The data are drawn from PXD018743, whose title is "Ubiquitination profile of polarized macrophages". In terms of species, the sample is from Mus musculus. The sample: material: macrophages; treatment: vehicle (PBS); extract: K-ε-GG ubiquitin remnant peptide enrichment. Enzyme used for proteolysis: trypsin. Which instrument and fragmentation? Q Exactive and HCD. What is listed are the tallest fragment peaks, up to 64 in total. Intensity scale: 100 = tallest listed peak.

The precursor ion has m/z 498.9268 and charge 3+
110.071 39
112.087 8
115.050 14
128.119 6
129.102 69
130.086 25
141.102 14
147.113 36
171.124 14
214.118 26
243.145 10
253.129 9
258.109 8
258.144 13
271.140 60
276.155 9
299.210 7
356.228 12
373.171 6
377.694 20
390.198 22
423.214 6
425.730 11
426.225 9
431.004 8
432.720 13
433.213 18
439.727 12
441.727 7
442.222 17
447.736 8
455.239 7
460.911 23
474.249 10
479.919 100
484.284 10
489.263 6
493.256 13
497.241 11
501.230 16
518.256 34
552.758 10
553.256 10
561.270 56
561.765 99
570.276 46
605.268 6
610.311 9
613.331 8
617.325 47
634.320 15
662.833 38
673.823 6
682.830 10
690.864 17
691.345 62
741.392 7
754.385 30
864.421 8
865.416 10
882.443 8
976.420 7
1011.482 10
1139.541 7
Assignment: LK[+114.0429]QEQHVQNEK (99%)
Precursor error: -0.1 ppm | Intensity explained: 63% | Bonds covered: 10 of 10 | Source protein: cAMP-dependent protein kinase catalytic subunit PRKX (Prkx, Q922R0) | Location: 85-95 | Taxon: Mus musculus | Stretches of unproven order: none
Peaks accounted for:
  147.113 y1
  276.155 y2
  390.198 y3
  518.256 y4
  617.325 y5
  754.385 y6
  377.694 y6²⁺
  882.443 y7
  441.727 y7²⁺
  1011.482 y8
  1139.541 y9
  570.276 y9²⁺
  691.345 y10²⁺
  356.228 b2
  484.284 b3
  613.331 b4
  741.392 b5
  439.727 b6²⁺
  489.263 b7²⁺
  610.311 b9²⁺
  129.102 y1-H2O
  130.086 y1-NH3
  258.144 y2-H2O
  373.171 y3-NH3
  501.230 y4-NH3
  865.416 y7-NH3
  432.720 y7-H2O²⁺
  433.213 y7-NH3²⁺
  497.241 y8-H2O²⁺
  561.270 y9-H2O²⁺
  561.765 y9-NH3²⁺
  682.830 y10-NH3²⁺
  493.256 prec-NH3³⁺
  258.109 int. QE
  110.071 immonium H